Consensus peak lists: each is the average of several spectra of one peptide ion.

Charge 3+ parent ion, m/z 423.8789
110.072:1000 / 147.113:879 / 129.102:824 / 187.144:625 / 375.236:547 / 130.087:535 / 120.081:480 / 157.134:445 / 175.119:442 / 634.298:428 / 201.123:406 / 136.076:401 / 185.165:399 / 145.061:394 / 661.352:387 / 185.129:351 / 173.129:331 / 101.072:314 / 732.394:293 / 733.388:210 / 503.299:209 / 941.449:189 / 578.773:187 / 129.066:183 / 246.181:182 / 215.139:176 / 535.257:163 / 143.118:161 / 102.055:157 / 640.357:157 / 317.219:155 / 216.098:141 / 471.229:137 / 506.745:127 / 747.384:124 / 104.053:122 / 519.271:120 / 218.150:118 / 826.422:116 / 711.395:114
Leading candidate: ISGADDAHWAVK
Confidence: 99%
Lower-ranked matches: n/a
Modified residues: none | Calculated mass: 1268.6149 Da | Matched intensity: 46% | From protein: Ion-translocating oxidoreductase complex subunit G (rsxG, P77285) | Order not fixed by the main ion series: none
Peak identities:
- 110.072: H immonium
- 147.113: y1
- 129.102: y1-18
- 130.087: y1-17
- 201.123: b2
- 173.129: a2
- 503.299: y4
- 941.449: y8
- 578.773: y11(2+)
- 246.181: y2
- 535.257: y10(2+)
- 640.357: y5
- 317.219: y3
- 216.098: internal SGA
- 471.229: y8(2+)
- 506.745: y9(2+)
- 826.422: y7
- 711.395: y6

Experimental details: organism=Escherichia coli. MS2 fragmentation method: HCD.